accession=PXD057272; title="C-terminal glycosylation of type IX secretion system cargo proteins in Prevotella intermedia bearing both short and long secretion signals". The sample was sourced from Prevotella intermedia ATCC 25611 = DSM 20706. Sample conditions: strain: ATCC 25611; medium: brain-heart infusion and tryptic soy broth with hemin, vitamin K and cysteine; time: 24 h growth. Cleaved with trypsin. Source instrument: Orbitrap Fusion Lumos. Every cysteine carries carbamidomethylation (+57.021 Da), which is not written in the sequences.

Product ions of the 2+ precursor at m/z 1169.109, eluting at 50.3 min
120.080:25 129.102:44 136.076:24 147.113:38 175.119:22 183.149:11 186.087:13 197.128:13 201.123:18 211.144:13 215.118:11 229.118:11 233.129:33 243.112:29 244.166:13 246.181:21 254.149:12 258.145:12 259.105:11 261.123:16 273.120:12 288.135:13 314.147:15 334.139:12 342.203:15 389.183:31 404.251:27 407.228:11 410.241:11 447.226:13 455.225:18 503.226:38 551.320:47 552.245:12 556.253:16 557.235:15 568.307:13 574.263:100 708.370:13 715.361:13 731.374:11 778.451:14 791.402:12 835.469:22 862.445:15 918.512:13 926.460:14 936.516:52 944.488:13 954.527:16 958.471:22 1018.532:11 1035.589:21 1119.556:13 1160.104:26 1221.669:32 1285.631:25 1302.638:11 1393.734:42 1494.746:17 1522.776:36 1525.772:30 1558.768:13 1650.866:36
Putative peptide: [Acetyl]-AFQNALKEGDSVVTGGGIFGTVK - 85% or something unlisted - 15%
Modified residues: acetylation on the N-terminus
Share of listed intensity explained: 62%
Cleavages seen: 15 of 22
Protein: Sec translocon accessory complex subunit YajC (yajC, A0A1P8JK14)
Fragment matches:
b5	574.263
y10	936.516
y5	551.320
y1-H2O	129.102
y15	1393.734
y1	147.113
b4	503.226
y17	1650.866
y16	1522.776
a2	233.129
b3	389.183
b2-H2O	243.112
y4	404.251
prec-H2O++	1160.104
imm F	120.080
y9	835.469
y2	246.181
y11	1035.589
internal VT	201.123
b2	261.123
b5-H2O	556.253
b5-NH3	557.235
internal QNA	314.147
y8	778.451
y10-H2O	918.512
internal NA	186.087
b8	944.488
internal TGGG	273.120
internal KE	258.145
b12	1302.638